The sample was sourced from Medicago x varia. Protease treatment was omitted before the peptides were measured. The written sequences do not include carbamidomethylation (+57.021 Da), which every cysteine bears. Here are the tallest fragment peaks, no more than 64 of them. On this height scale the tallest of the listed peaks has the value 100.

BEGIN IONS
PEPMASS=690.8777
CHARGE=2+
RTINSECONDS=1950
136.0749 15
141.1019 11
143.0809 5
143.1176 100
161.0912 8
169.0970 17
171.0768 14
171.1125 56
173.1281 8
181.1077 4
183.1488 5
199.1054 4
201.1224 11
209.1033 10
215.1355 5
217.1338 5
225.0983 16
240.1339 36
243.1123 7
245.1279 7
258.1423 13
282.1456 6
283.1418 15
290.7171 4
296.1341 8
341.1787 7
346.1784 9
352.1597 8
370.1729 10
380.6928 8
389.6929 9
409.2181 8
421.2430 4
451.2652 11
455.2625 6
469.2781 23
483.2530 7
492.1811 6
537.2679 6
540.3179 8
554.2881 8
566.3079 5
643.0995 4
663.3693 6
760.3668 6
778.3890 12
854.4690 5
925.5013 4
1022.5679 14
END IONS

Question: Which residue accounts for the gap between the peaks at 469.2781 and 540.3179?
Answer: Gap: 71.0398 | Match: alanine (A) | Residue mass: 71.0371

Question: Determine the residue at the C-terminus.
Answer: L/I, leucine or isoleucine.

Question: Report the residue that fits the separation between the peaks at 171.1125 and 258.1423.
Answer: It works out to 87.0298, which fits serine (S) (residue mass 87.0320).

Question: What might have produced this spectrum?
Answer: AVSTPANSLAHSLL
Probability correct: 99%

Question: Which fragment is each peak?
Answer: [(469.2781, "y4"), (540.3179, "y5"), (854.4690, "y8"), (925.5013, "y9"), (1022.5679, "y10"), (171.1125, "b2"), (258.1423, "b3"), (451.2652, "y4-H2O"), (240.1339, "b3-H2O"), (341.1787, "b4-H2O"), (143.1176, "a2"), (141.1019, "int(PA-CO)"), (169.0970, "int(PA)"), (173.1281, "int(SL-CO)"), (181.1077, "int(AH-CO)"), (199.1054, "int(TP)"), (201.1224, "int(SL)"), (209.1033, "int(AH)"), (225.0983, "int(HS)"), (283.1418, "int(PAN)"), (296.1341, "int(AHS)"), (370.1729, "int(PANS)"), (409.2181, "int(SLAH)"), (483.2530, "int(PANSL)"), (554.2881, "int(PANSLA)")]

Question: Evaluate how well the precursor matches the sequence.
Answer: The error is 0.0 ppm, given a calculated m/z of 690.8777.

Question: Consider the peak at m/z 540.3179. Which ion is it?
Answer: The ion y5 accounts for m/z 540.3179: the last 5 residues (AHSLL), charge 1+.